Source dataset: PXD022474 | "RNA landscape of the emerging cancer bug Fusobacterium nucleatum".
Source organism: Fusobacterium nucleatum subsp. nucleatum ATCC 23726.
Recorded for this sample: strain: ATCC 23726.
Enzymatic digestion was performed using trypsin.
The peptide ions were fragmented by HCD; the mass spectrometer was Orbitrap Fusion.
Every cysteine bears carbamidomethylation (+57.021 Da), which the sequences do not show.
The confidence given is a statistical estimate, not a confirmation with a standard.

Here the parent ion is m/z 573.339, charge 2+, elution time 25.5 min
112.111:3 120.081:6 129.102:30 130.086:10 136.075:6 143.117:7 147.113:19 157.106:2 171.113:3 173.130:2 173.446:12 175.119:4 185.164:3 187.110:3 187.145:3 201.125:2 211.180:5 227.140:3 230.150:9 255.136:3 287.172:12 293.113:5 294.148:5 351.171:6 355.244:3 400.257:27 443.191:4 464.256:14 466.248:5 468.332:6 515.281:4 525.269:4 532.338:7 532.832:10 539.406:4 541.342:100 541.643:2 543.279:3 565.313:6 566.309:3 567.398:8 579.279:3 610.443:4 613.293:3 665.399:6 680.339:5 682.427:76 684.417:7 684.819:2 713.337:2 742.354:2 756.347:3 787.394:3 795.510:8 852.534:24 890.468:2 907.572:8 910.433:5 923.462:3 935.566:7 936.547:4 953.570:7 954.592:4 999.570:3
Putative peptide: RVVLVDLGM(ox)K (99%)
Calculated mass: 1144.6638 Da
Explained intensity: 68%
Protein match: Carbamoyl phosphate synthase small chain (carA, Q8RG87)
Measured neutral mass: 1144.663 Da
Residues whose order the peaks leave open: R1-V3
Explained peaks: 147.113 -> y1 | 294.148 -> y2 | 351.171 -> y3 | 464.256 -> y4 | 579.279 -> y5 | 355.244 -> b3 | 468.332 -> b4 | 567.398 -> b5 | 682.427 -> b6 | 795.510 -> b7 | 852.534 -> b8 | 999.570 -> b9 | 129.102 -> y1-H2O | 130.086 -> y1-NH3 | 230.150 -> y2-CH4SO | 287.172 -> y3-CH4SO | 400.257 -> y4-CH4SO | 515.281 -> y5-CH4SO | 665.399 -> b6-NH3 | 935.566 -> b9-CH4SO | 539.406 -> a5 | 541.342 -> precursor-CH4SO²⁺